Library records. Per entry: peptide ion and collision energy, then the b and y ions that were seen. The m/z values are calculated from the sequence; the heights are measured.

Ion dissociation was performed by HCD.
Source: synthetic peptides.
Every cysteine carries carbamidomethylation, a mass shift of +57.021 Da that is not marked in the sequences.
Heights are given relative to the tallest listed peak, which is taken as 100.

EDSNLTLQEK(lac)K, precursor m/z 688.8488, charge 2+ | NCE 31
147.113	37	y1+
245.077	23	b2+
332.109	5	b3+
347.229	40	y2+
446.152	11	b4+
476.271	27	y3+
559.236	12	b5+
566.814	1	y9++
604.330	34	y4+
717.414	60	y5+
773.368	1	b7+
818.462	100	y6+
931.546	24	y7+
1030.469	1	b9+
1045.589	8	y8+
1132.621	16	y9+
1230.585	2	b10+
1247.648	3	y10+

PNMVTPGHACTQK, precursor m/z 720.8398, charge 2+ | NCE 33
147.113	4	y1+
212.103	95	b2+
275.171	2	y2+
343.143	77	b3+
376.219	5	y3+
442.212	15	b4+
449.714	6	y8++
500.237	3	y9++
536.250	13	y4+
543.260	8	b5+
607.287	14	y5+
744.346	9	y6+
801.367	10	y7+
898.420	100	y8+
999.468	57	y9+
1098.536	17	y10+
1229.577	16	y11+
1343.620	3	y12+

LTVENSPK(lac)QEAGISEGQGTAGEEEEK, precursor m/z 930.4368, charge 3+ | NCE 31
147.113	16	y1+
203.103	1	y3++
215.139	19	b2+
276.155	18	y2+
314.207	5	b3+
396.175	2	y7++
405.198	13	y3+
443.250	9	b4+
446.698	1	y8++
471.251	11	b8++
534.241	20	y4+
535.280	14	b9++
557.293	17	b5+
567.749	2	y11++
599.801	26	b10++
635.320	14	b11++
644.325	27	b6+
663.283	15	y5+
663.830	7	b12++
675.786	3	y13++
720.305	72	y6+
720.372	4	b13++
732.328	2	y14++
741.378	2	b7+
760.839	8	y15++
791.342	40	y7+
828.410	4	b15++
860.879	1	y17++
892.389	27	y8+
920.950	4	b17++
941.494	8	b8+
949.411	100	y9+
1035.503	1	b20++
1069.552	16	b9+
1073.493	7	y20++
1077.469	12	y10+
1117.009	1	y21++
1134.491	73	y11+
1198.595	5	b10+
1257.578	3	b24++
1263.534	19	y12+
1269.632	9	b11+
1288.086	1	y24++
1326.654	24	b12+
1338.610	1	y25++
1350.566	68	y13+
1439.738	3	b13+
1463.650	2	y14+
1520.671	11	y15+
1591.708	1	y16+
1720.751	1	y17+
1848.809	2	y18+

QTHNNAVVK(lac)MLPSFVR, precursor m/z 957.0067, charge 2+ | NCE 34
175.119	46	y1+
230.114	3	b2+
274.187	6	y2+
367.172	19	b3+
481.215	10	b4+
595.258	4	b5+
605.341	88	y5+
666.295	13	b6+
718.425	34	y6+
765.364	8	b7+
842.454	19	y14++
849.465	40	y7+
1049.581	67	y8+
1064.548	5	b9+
1148.650	100	y9+
1195.589	5	b10+
1247.718	67	y10+
1308.673	7	b11+
1318.755	33	y11+
1432.798	53	y12+
1546.841	52	y13+
1683.900	7	y14+

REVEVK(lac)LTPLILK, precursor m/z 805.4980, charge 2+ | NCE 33
147.113	49	y1+
260.197	60	y2+
373.281	21	y3+
385.219	3	b3+
407.227	25	b6++
463.769	10	b7++
486.365	2	y4+
514.262	5	b4+
514.293	51	b8++
562.819	17	b9++
583.418	29	y5+
613.330	15	b5+
619.361	11	b10++
675.903	2	b11++
684.465	5	y6+
797.549	3	y7+
813.446	27	b6+
926.531	30	b7+
997.666	3	y8+
1027.578	100	b8+
1096.734	2	y9+
1237.715	89	b10+
1350.799	67	b11+
1463.883	28	b12+

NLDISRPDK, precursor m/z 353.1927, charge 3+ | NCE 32
147.113	100	y1+
180.100	1	y3++
228.134	12	b2+
258.150	10	y4++
262.140	4	y2+
301.666	48	y5++
350.193	9	b6++
358.208	36	y6++
359.193	23	y3+
398.719	2	b7++
415.722	81	y7++
472.264	17	y8++
515.294	7	y4+
602.326	55	y5+
699.378	6	b6+
715.410	4	y6+
796.431	2	b7+
830.437	5	y7+

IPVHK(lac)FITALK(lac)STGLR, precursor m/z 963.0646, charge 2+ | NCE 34
175.119	15	y1+
211.144	14	b2+
345.224	3	y3+
447.271	18	b4+
533.304	11	y5+
647.388	16	b5+
733.420	10	y6+
794.456	15	b6+
808.462	45	y13++
846.504	8	y7+
857.996	3	y14++
906.523	26	y15++
907.540	7	b7+
917.541	19	y8+
1018.589	43	y9+
1131.673	49	y10+
1192.709	5	b10+
1278.742	100	y11+
1478.858	64	y12+
1479.857	28	b12+
1615.917	18	y13+
1714.985	14	y14+

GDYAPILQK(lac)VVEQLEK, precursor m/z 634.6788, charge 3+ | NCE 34
147.113	15	y1+
173.056	18	b2+
195.123	27	y3++
276.155	20	y2+
336.119	66	b3+
389.239	25	y3+
407.156	19	b4+
517.298	15	y4+
522.800	7	y8++
646.341	46	y5+
745.409	100	y6+
748.440	25	y12++
844.477	66	y7+
1044.594	50	y8+
1172.652	34	y9+
1285.736	28	y10+

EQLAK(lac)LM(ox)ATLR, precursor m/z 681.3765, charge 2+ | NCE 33
175.119	92	y1+
258.108	99	b2+
288.203	21	y2+
304.165	6	y5++
371.193	29	b3+
389.251	41	y3+
442.230	10	b4+
460.288	40	y4+
460.765	11	y7++
487.255	14	b8++
496.284	18	y8++
607.323	61	y5+
720.407	100	y6+
920.523	74	y7+
991.560	79	y8+
1104.645	61	y9+

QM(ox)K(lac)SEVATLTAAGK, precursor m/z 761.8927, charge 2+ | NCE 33
147.113	34	y1+
204.134	65	y2+
275.171	72	y3+
276.101	62	b2+
346.208	48	y4+
447.256	66	y5+
476.217	8	b3+
482.226	13	b8++
560.340	33	y6+
563.249	10	b4+
589.292	5	b10++
661.388	48	y7+
692.292	5	b5+
697.863	4	y13++
732.425	100	y8+
791.360	5	b6+
831.493	72	y9+
862.398	7	b7+
960.536	52	y10+
963.445	4	b8+
1047.568	88	y11+
1247.684	63	y12+

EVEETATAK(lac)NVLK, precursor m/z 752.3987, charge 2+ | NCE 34
147.113	28	y1+
229.118	54	b2+
260.197	32	y2+
358.161	25	b3+
359.265	12	y3+
473.308	40	y4+
487.203	9	b4+
673.424	39	y5+
744.461	50	y6+
845.509	100	y7+
916.546	87	y8+
1017.594	81	y9+
1146.636	58	y10+
1275.679	48	y11+

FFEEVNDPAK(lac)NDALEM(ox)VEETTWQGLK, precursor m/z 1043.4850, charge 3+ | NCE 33
147.113	47	y1+
260.197	28	y2+
295.144	31	b2+
317.218	57	y3+
424.187	29	b3+
445.277	27	y4+
553.229	35	b4+
625.290	66	b10++
631.356	33	y5+
732.404	44	y6+
833.452	29	y7+
881.368	32	b7+
962.494	51	y8+
1091.537	100	y9+
1190.605	42	y10+
1249.573	33	b10+
1337.641	28	y11+
1466.683	24	y12+

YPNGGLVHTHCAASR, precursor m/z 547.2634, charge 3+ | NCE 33
175.119	12	y1+
261.123	11	b2+
262.151	3	y2+
282.632	2	y5++
333.188	6	y3+
351.161	13	y6++
375.166	2	b3+
401.685	16	y7++
404.225	13	y4+
470.214	33	y8++
519.749	18	y9++
538.767	2	b10++
564.256	41	y5+
576.291	8	y10++
604.801	12	y11++
633.312	55	y12++
690.333	100	y13++
701.315	40	y6+
738.860	26	y14++
802.362	44	y7+
838.421	2	b8+
939.421	48	y8+
1038.490	12	y9+
1151.574	2	y10+